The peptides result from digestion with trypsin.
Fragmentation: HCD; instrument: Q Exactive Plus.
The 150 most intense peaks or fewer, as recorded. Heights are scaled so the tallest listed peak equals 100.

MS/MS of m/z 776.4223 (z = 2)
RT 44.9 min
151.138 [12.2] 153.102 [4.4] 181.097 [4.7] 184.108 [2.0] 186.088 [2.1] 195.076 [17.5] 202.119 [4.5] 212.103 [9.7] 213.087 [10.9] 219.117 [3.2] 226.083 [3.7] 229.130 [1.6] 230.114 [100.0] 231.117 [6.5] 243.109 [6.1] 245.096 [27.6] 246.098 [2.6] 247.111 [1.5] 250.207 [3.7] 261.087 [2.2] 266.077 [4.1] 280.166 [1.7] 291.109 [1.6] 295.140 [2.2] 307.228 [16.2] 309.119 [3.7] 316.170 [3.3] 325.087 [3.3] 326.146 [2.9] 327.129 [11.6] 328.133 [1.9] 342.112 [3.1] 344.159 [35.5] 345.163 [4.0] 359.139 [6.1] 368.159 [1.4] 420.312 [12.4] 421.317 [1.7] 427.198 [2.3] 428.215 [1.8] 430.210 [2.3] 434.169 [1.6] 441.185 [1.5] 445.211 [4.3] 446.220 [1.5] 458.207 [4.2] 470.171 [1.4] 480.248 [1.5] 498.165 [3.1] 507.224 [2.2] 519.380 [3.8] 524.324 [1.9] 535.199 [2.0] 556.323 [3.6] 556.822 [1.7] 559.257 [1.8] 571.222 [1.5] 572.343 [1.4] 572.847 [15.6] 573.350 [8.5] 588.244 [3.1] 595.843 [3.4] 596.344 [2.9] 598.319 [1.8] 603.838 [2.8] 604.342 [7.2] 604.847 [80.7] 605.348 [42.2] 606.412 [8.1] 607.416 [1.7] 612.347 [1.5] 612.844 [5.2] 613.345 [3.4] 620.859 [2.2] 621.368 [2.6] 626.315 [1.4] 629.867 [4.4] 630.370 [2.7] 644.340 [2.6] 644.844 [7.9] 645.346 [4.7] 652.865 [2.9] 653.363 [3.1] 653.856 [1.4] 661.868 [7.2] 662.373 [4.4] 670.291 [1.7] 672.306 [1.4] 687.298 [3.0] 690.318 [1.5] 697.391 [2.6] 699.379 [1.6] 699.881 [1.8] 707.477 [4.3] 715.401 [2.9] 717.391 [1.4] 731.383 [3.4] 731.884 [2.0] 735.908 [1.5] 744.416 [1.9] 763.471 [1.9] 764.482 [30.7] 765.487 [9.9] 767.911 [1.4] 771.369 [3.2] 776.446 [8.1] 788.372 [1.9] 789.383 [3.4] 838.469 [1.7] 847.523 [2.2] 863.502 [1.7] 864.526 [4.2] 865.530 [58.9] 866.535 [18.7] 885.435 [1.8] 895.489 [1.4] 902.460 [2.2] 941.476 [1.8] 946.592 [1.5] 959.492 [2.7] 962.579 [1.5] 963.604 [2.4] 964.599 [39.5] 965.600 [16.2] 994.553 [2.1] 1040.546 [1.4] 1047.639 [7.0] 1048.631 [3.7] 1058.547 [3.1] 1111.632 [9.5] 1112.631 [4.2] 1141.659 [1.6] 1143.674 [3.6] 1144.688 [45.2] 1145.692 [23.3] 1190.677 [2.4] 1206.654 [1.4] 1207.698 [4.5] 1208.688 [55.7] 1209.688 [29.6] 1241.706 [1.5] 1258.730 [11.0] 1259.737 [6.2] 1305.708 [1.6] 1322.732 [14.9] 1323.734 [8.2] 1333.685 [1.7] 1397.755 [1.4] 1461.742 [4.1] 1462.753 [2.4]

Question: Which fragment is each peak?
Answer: 151.138 = y1 +K(+4) | 250.207 = y2 +V | 307.228 = y3 +G | 420.312 = y4 +L | 519.380 = y5 +V | 606.412 = y6 +S | 764.482 = y8 +GT | 865.530 = y9 +T | 964.599 = y10 +V | 1111.632 = y11 +M(ox) | 556.323 = y11²⁺ | 1208.688 = y12 +P | 604.847 = y12²⁺ | 1322.732 = y13 +N | 661.868 = y13²⁺ | 230.114 = b2 +TQ | 344.159 = b3 +N | 588.244 = b5 +PM(ox) | 847.523 = y9-H2O | 946.592 = y10-H2O | 1047.639 = y11-CH4SO | 524.324 = y11-CH4SO²⁺ | 1144.688 = y12-CH4SO | 1190.677 = y12-H2O | 572.847 = y12-CH4SO²⁺ | 595.843 = y12-H2O²⁺ | 1258.730 = y13-CH4SO | 1305.708 = y13-NH3 | 629.867 = y13-CH4SO²⁺ | 652.865 = y13-H2O²⁺ | 717.391 = y14-NH3²⁺ | 212.103 = b2-H2O | 213.087 = b2-NH3 | 326.146 = b3-H2O | 327.129 = b3-NH3 | 571.222 = b5-NH3 | 670.291 = b6-NH3 | 202.119 = a2 | 767.911 = precursor-NH3²⁺ | 219.117 = int(M(ox)V-CO) | 243.109 = int(QN) | 245.096 = int(PM(ox)) | 247.111 = int(M(ox)V) | 359.139 = int(NPM(ox)) | 445.211 = int(PM(ox)VT) | 458.207 = int(NPM(ox)V) | 231.117 = b2 iso1 | 246.098 = int(PM(ox)) iso1 | 328.133 = b3-NH3 iso1 | 345.163 = b3 iso1 | 421.317 = y4 iso1 | 556.822 = y11²⁺ iso1 | 573.350 = y12-CH4SO²⁺ iso1 | 596.344 = y12-H2O²⁺ iso1 | 605.348 = y12²⁺ iso1 | 607.416 = y6 iso1 | 630.370 = y13-CH4SO²⁺ iso1 | 653.363 = y13-H2O²⁺ iso1 | 662.373 = y13²⁺ iso1 | 765.487 = y8 iso1 | 866.535 = y9 iso1 | 965.600 = y10 iso1 | 1112.631 = y11 iso1 | 1145.692 = y12-CH4SO iso1 | 1209.688 = y12 iso1 | 1259.737 = y13-CH4SO iso1 | 1323.734 = y13 iso1

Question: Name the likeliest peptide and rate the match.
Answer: TQNPM(ox)VTGTSVLGVK(+4)
Est. probability: 99%

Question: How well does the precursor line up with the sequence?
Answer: Error in ppm: +1.6 (calculated m/z 776.4211).

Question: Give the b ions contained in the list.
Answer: b2, b3 and b5.

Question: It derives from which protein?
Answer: Proteasome subunit beta type-4 (PSMB4, P28070), residues 46 to 60.

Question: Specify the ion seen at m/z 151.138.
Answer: m/z 151.138 is due to y1, that is, the last residue (K), charge 1+.